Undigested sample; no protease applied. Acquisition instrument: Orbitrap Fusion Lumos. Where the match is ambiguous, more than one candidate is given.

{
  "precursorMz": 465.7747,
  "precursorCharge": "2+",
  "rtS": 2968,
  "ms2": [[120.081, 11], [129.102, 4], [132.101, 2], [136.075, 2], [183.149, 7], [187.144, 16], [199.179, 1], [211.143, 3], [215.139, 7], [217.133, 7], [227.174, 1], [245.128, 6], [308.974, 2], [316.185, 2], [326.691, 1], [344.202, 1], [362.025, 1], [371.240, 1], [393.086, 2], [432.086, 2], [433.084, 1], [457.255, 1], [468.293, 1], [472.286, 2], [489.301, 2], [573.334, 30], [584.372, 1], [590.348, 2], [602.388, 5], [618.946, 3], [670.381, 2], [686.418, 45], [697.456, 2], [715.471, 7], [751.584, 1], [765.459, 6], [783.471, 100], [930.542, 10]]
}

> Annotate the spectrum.
- 132.10: y1 +L
- 316.19: y3 +PS
- 472.29: y4 +R
- 573.33: y5 +T
- 686.42: y6 +L
- 783.47: y7 +P
- 245.13: b2 +FP
- 765.46: y7-H2O
- 217.13: a2
- 457.26: precursor-NH3++
- 930.54: precursor
- 183.15: internal-PL-CO
- 187.14: internal-LT-CO
- 211.14: internal-PL
- 215.14: internal-LT
- 371.24: internal-LTR
- 468.29: internal-PLTR
- 120.08: immonium F

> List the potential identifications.
FPLTRPSL
Reliability: 99%

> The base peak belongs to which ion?
You are looking at y7 at m/z 783.471, which corresponds to the last 7 residues (PLTRPSL), charge 1+.